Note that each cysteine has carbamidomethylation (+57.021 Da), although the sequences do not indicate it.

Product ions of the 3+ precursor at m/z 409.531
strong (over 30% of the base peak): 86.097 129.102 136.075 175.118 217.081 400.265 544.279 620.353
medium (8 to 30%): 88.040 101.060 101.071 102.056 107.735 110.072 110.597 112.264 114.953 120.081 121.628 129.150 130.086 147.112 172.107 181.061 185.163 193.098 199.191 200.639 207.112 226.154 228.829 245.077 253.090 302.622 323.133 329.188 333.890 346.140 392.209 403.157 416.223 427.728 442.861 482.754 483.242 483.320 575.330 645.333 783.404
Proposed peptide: DEQAYGYPKR
Estimated probability: 99%
Competing matches: none in contention
Elemental formula: C54H79N15O18
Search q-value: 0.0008
Protein: Uncharacterized protein (ASPBRDRAFT_39823, A0A1L9USF9)
Location: 48-57
Observed mass: 1225.571 Da
Order not shown by the fragments: D1-E2, G6-Y7, P8-K9
What each peak is: 88.040: a(1), 101.071: Imm-Q, 102.056: Imm-E, 136.075: Imm-Y, 175.118: y(1), 200.639: y(3)++, 217.081: a(2), 226.154: int. PK, 245.077: b(2), 392.209: y(6)++, 400.265: y(3), 427.728: y(7)++, 483.242: y(8)-NH3++, 620.353: y(5), 783.404: y(6)

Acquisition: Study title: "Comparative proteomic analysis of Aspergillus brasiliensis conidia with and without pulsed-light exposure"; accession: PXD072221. Organism: Aspergillus brasiliensis CBS 101740. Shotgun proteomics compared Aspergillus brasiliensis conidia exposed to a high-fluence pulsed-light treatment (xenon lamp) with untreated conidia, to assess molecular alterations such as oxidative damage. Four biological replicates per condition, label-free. The sample: strain: CBS 101740; material: conidia; treatment: pulsed light; dose: 1.24 J/cm2. The protease here was trypsin. The data come from Q Exactive HF.